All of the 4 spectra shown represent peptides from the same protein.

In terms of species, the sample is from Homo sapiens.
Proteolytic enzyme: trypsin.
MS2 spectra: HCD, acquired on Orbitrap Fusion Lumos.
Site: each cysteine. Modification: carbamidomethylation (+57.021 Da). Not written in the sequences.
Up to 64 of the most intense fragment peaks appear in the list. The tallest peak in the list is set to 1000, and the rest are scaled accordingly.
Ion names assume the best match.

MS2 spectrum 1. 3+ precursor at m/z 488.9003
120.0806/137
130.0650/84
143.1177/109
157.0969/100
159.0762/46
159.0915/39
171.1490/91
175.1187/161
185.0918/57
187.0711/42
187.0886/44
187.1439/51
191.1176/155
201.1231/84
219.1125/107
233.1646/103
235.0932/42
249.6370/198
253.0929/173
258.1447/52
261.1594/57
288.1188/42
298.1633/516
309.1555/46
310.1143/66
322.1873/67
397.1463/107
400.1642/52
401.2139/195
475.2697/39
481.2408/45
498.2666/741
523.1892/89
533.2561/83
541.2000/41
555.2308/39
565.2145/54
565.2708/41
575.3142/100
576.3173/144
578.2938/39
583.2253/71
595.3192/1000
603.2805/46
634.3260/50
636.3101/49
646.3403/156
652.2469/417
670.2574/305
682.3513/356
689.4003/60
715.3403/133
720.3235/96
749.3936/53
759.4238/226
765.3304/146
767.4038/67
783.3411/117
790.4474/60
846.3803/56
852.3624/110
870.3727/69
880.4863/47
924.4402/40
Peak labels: 175.1187 y1 +R | 401.2139 y3 +PE | 498.2666 y4 +P | 249.6370 y4++ | 595.3192 y5 +P | 298.1633 y5++ | 682.3513 y6 +S | 578.2938 y10++ | 253.0929 b2 +DH | 310.1143 b3 +G | 397.1463 b4 +S | 583.2253 b5 +W | 670.2574 b6 +S | 783.3411 b7 +L | 870.3727 b8 +S | 481.2408 y4-NH3 | 565.2145 b5-H2O | 652.2469 b6-H2O | 765.3304 b7-H2O | 852.3624 b8-H2O | 555.2308 a5 | 157.0969 internal-SP-CO | 185.0918 internal-SP | 201.1231 internal-SL | 159.0915 Imm-W
Interpretation: DHGSWSLSPPPER, probability 99%

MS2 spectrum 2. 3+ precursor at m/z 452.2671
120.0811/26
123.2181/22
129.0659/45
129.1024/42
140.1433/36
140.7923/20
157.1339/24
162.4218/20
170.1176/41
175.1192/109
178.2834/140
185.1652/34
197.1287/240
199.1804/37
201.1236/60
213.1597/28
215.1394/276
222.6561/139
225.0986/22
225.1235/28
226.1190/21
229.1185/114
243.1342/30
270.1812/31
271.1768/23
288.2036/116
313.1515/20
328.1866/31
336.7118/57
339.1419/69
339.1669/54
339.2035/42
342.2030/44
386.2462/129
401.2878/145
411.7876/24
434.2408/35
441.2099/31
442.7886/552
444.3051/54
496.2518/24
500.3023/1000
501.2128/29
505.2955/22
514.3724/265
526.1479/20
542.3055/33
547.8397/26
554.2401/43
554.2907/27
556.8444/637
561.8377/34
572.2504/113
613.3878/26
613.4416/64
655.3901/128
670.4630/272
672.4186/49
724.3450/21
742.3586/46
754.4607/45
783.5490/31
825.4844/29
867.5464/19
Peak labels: 175.1192 y1 +R | 288.2036 y2 +L | 401.2878 y3 +I | 514.3724 y4 +L | 613.4416 y5 +V | 670.4630 y6 +G | 783.5490 y7 +L | 501.2128 b6 | 572.2504 b7 +A | 742.3586 b9 +LG | 271.1768 y2-NH3 | 554.2401 b7-H2O | 724.3450 b9-H2O | 270.1812 internal-LGV | 313.1515 internal-PSGA
Interpretation: MGPSGAALGVLILR, probability 99%

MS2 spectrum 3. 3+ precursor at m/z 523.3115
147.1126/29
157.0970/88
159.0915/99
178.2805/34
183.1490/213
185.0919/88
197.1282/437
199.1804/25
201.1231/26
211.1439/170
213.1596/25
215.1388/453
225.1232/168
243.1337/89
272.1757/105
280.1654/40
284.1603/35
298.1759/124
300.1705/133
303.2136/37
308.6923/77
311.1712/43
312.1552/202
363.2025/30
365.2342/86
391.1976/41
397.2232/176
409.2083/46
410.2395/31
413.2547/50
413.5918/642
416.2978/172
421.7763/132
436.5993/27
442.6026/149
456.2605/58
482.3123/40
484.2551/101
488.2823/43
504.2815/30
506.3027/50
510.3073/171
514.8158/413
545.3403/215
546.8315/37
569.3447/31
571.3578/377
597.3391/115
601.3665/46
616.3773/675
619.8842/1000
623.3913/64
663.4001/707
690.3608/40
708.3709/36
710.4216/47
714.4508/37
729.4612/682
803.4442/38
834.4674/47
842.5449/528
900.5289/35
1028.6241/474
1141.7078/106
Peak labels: 147.1126 y1 +K | 303.2136 y2 +R | 416.2978 y3 +L | 545.3403 y4 +E | 616.3773 y5 +A | 308.6923 y5++ | 729.4612 y6 +L | 365.2342 y6++ | 842.5449 y7 +L | 421.7763 y7++ | 1028.6241 y8 +W | 514.8158 y8++ | 1141.7078 y9 +L | 571.3578 y9++ | 619.8842 y10++ +P | 413.5918 y10+++ | 663.4001 y11++ +S | 442.6026 y11+++ | 243.1337 b2 +EL | 506.3027 y8-NH3++ | 225.1232 b2-H2O | 312.1552 b3-H2O | 409.2083 b4-H2O | 708.3709 b6-H2O | 215.1388 a2 | 157.0970 internal-SP-CO | 183.1490 internal-PL-CO | 185.0919 internal-SP | 201.1231 internal-LS | 211.1439 internal-PL | 272.1757 internal-LW-CO | 280.1654 internal-LSP-H2O | 298.1759 internal-LSP | 300.1705 internal-LW | 397.2232 internal-PLW | 413.2547 internal-LWL | 484.2551 internal-SPLW | 510.3073 internal-PLWL | 623.3913 internal-PLWLL | 159.0915 Imm-W
Interpretation: ELSPLWLLAELRK, probability 99%

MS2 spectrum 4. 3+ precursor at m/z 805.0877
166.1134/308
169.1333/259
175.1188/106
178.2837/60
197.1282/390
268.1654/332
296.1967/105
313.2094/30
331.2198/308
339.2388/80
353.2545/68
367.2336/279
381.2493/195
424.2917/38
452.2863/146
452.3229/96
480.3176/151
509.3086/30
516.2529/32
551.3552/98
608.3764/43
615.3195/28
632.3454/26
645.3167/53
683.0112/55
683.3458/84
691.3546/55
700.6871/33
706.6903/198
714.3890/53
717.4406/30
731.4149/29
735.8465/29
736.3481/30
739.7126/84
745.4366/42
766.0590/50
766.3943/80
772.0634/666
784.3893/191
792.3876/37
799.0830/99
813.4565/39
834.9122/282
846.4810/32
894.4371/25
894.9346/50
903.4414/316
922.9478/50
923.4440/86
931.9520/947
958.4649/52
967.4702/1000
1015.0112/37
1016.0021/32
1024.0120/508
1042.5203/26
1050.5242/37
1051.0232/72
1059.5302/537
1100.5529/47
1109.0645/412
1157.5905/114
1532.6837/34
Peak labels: 175.1188 y1 +R | 331.2198 y2 +R | 166.1134 y2++ | 632.3454 y5 +VSD | 731.4149 y6 +V | 691.3546 y11++ | 784.3893 y13++ +GE | 834.9122 y14++ +T | 903.4414 y15++ +H | 931.9520 y16++ +G | 967.4702 y17++ +A | 1024.0120 y18++ +L | 1059.5302 y19++ +A | 706.6903 y19+++ | 1109.0645 y20++ +V | 739.7126 y20+++ | 1157.5905 y21++ +P | 772.0634 y21+++ | 197.1282 b2 +VP | 296.1967 b3 +V | 367.2336 b4 +A | 480.3176 b5 +L | 551.3552 b6 +A | 608.3764 b7 +G | 745.4366 b8 +H | 846.4810 b9 +T | 735.8465 b14++ | 792.3876 b15++ +L | 313.2094 y2-H2O | 516.2529 y4-NH3 | 615.3195 y5-NH3 | 714.3890 y6-NH3 | 813.4565 y7-NH3 | 894.4371 y15-H2O++ | 894.9346 y15-NH3++ | 922.9478 y16-H2O++ | 923.4440 y16-NH3++ | 958.4649 y17-H2O++ | 1015.0112 y18-H2O++ | 1050.5242 y19-H2O++ | 1051.0232 y19-NH3++ | 1100.5529 y20-NH3++ | 169.1333 a2 | 339.2388 a4 | 452.3229 a5 | 717.4406 a8 | 799.0830 p-H2O+++ | 268.1654 internal-PVA | 381.2493 internal-PVAL | 452.2863 internal-PVALA | 509.3086 internal-PVALAG | 736.3481 b14++ iso1
Interpretation: VPVALAGHTGEFMCLVVVSDRR, probability 99%

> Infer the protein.
Serine/threonine-protein kinase 11-interacting protein (STK11IP, Q8N1F8).

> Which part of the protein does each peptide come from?
MGPSGAALGVLILR (227-240), ELSPLWLLAELRK (271-283), DHGSWSLSPPPER (770-782), VPVALAGHTGEFMCLVVVSDRR (814-835).

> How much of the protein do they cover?
62 of 1088 residues, which is 6%.